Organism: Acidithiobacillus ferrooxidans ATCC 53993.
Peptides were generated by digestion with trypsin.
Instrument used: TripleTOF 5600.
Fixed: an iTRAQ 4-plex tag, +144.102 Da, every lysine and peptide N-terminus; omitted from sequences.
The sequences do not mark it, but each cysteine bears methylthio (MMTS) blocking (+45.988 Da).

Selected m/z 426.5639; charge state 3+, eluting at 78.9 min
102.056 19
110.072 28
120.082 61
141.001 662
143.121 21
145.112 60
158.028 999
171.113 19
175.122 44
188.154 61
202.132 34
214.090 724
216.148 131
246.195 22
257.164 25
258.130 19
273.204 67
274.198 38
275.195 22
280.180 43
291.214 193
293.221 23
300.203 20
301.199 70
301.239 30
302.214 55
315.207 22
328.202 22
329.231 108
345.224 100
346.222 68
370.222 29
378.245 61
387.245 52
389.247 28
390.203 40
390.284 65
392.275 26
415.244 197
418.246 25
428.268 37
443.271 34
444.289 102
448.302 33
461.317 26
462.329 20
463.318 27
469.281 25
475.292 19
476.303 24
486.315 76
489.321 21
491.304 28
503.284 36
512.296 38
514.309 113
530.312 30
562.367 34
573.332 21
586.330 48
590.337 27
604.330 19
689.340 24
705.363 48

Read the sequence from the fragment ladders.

Precursor (3+) at m/z 426.5639: neutral mass 1276.670 Da.

Take water plus a proton (19.018) as the start and read the y series from the C-terminus:
y1 175.122: +156.104 = R
y3 345.224: +170.102 = a gap that could be A + V, or G + L/I
y4 444.289: +99.065 = V
y5 573.332: +129.043 = E
Between the last y ion and the whole peptide (MH+): 704.35 = a gap that this step does not resolve

The b ions, taken from the N-terminus, build up from a proton (1.007):
b1 216.148: +215.141 = A with the terminal +144.10
b2 329.231: +113.083 = L/I
b3 476.303: +147.072 = F
b4 590.337: +114.034 = N
b5 705.363: +115.026 = D

Reading, N- to C-terminus: ALFNDEV[gap 170.102]R (unresolved stretches are given as masses). Leu and Ile weigh the same, so both are written L.

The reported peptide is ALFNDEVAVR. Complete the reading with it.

170.102 = AV (calculated 170.106)
Peptide mass: 1276.690 Da (calculated).

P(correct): 99%
Fragment matches: E immonium 102.056 | F immonium 120.082 | y1 175.122 | a1 188.154 | b1 216.148 | y2-NH3 257.164 | a2 301.239 | y3-NH3 328.202 | b2 329.231 | y3 345.224 | y4 444.289 | a3 448.302 | b3 476.303 | y5 573.332 | b4 590.337 | b5 705.363